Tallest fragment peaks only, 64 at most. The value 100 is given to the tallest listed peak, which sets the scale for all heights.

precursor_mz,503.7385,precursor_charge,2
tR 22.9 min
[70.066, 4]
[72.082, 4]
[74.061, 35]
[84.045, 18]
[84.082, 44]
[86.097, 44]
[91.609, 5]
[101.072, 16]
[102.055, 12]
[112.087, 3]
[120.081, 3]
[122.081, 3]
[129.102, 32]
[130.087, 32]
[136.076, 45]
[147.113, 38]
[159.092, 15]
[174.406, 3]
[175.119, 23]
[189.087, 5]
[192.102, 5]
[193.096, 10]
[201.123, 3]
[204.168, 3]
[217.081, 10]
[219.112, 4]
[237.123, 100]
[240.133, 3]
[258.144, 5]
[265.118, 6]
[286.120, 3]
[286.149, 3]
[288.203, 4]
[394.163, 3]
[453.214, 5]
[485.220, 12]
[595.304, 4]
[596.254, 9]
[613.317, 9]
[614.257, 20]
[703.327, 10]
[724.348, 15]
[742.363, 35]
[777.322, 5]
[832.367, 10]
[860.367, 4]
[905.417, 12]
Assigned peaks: 147.11 -> y1+ +K; 613.32 -> y5+; 742.36 -> y6+ +E; 905.42 -> y7+ +Y; 453.21 -> y7++; 265.12 -> b2+ +TY; 394.16 -> b3+ +E; 596.25 -> b5+ +TT; 860.37 -> b7+ +LE(na); 129.10 -> y1-H2O+; 130.09 -> y1-NH3+; 595.30 -> y5-H2O+; 724.35 -> y6-H2O+; 74.06 -> a1+; 237.12 -> a2+; 832.37 -> a7+; 84.05 -> immonium E-H2O; 84.08 -> immonium K-NH3; 86.10 -> immonium L/I; 102.06 -> immonium E; 136.08 -> immonium Y
Interpretation: TYETTLEK plus a sodium ion in place of a proton (+21.982 Da), site not determined
Confidence in the match: 0.90
Protein match: Albumin (ALB, P02768) | Species: Homo sapiens | Measured neutral mass: 1005.462 Da

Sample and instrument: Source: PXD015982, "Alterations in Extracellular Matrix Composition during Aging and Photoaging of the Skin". Origin (species): Homo sapiens. The sample: material: skin, hip; extract: cellular fraction (NaCl/CHAPS). Digest: trypsin. The data come from LTQ Orbitrap Velos.